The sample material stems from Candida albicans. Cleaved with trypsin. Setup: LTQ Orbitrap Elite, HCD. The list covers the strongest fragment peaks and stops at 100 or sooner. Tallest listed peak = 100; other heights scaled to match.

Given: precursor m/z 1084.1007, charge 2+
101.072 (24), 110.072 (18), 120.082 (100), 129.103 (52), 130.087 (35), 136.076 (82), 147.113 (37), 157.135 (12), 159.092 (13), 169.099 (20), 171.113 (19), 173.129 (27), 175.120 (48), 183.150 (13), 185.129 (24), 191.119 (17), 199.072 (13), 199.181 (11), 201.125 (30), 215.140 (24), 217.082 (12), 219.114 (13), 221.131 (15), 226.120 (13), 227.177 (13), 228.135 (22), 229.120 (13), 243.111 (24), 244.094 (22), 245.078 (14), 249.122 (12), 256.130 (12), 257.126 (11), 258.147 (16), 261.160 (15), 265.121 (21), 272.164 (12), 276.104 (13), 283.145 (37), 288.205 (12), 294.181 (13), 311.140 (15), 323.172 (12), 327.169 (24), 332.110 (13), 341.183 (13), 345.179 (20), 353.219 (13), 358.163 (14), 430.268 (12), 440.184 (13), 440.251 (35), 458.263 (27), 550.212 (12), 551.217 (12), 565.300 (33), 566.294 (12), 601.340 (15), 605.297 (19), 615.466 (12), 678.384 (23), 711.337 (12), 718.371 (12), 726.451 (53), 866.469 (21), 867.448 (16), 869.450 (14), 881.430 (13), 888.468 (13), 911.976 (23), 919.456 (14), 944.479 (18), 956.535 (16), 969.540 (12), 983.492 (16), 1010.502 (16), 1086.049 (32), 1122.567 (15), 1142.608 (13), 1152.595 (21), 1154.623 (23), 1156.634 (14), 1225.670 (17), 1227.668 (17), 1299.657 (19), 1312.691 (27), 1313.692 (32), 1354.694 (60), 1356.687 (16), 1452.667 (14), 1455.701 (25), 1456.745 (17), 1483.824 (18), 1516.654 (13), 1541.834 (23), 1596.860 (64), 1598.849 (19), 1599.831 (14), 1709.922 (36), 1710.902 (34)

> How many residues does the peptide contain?
21 amino acid residues.

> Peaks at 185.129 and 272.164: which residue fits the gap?
The gap is 87.035, which matches serine (S), residue mass 87.032.

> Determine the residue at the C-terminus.
That is arginine (R).

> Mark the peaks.
Imm-Q 101.072
a2 157.135
Imm-W 159.092
y1 175.120
b2 185.129
int. IGG 228.135
int. GLS 258.147
b3 272.164
y2 288.205
b4-H2O 341.183
int. ASSV 345.179
a5 430.268
b5-H2O 440.251
b5 458.263
y6 726.451
y9 1154.623
y10 1225.670
y11 1312.691
b14 1313.692
y15 1596.860
y16 1709.922

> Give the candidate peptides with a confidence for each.
IASSVIGGGLSAWNQPIEVIR, probability 99%